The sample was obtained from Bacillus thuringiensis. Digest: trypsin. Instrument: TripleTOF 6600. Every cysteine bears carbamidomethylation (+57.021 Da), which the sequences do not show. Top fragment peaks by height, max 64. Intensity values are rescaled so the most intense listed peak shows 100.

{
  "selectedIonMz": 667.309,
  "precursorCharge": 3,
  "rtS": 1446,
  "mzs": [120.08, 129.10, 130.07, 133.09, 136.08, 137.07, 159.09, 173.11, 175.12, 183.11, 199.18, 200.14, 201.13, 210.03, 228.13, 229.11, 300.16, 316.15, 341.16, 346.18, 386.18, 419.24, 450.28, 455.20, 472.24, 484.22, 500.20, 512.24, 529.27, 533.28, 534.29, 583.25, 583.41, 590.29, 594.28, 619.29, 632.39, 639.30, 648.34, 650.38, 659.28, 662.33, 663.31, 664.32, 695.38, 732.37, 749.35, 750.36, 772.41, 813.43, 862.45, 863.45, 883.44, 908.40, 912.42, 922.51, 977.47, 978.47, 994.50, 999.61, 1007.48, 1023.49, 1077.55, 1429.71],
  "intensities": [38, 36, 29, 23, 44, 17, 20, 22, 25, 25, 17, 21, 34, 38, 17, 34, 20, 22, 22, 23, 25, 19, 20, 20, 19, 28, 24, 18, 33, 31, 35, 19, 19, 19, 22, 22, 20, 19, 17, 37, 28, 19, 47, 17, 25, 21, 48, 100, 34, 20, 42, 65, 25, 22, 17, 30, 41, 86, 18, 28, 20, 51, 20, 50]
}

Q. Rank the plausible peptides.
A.
1. GDNNVYFNVDLSENPFR (confidence 0.99)

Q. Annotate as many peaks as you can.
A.
  175.12 y1
  419.24 y3
  533.28 y4
  662.33 y5
  749.35 y6
  862.45 y7
  977.47 y8
  500.20 b5
  120.08 F immonium
  136.08 Y immonium

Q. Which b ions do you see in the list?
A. b5.

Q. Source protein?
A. Pesticidal crystal protein Cry5Ba (cry5Ba, Q45712), residues 621 to 637; the same sequence is also encoded elsewhere (other genes: 1).